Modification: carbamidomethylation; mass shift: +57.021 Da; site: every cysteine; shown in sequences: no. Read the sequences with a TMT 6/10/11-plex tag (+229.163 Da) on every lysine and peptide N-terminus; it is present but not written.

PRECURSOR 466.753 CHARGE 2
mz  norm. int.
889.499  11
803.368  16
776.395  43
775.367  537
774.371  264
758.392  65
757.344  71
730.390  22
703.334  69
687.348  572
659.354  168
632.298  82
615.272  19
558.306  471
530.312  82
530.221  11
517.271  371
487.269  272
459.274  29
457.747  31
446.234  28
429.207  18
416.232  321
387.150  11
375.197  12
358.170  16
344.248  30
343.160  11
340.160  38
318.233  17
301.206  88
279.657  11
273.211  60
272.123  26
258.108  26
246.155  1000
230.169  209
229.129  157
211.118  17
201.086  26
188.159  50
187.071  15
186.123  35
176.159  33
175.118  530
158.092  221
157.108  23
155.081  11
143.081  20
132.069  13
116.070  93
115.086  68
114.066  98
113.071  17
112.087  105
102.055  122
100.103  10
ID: ADAAEAR
How sure: 99%
Formula: C35[13C]4H66N11[15N]O14 | Monoisotopic mass: 931.4926 Da | Intensity explained: 78% | Protein: Tropomyosin (NEMVEDRAFT_v1g237239, Q6S5G5) | Taxon: Nematostella vectensis
Assignments:
y1	175.118
y2	246.155
y3	375.197
y4	446.234
y5	517.271
y6	632.298
b1	301.206
b2	416.232
b3	487.269
b4	558.306
b5	687.348
b6	758.392
y1-H2O	157.108
y1-NH3	158.092
y2-NH3	229.129
y3-NH3	358.170
y4-NH3	429.207
y6-NH3	615.272
a1	273.211
a3	459.274
a4	530.312
a5	659.354
a6	730.390
prec-H2O++	457.747
internal-AA-CO	115.086
internal-AA	143.081
internal-DA	187.071
internal-AE	201.086
internal-DAA	258.108
internal-AAE	272.123
internal-AAEA	343.160
internal-DAAE	387.150
immonium E	102.055
immonium R-NH3	112.087
whole tag	230.169

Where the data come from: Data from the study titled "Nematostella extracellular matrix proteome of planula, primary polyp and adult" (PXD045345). This one is from Nematostella vectensis. Sample details: material: decellularized mesoglea (extracellular matrix). Digestion was done with trypsin. The experiment used Q Exactive as its mass spectrometer.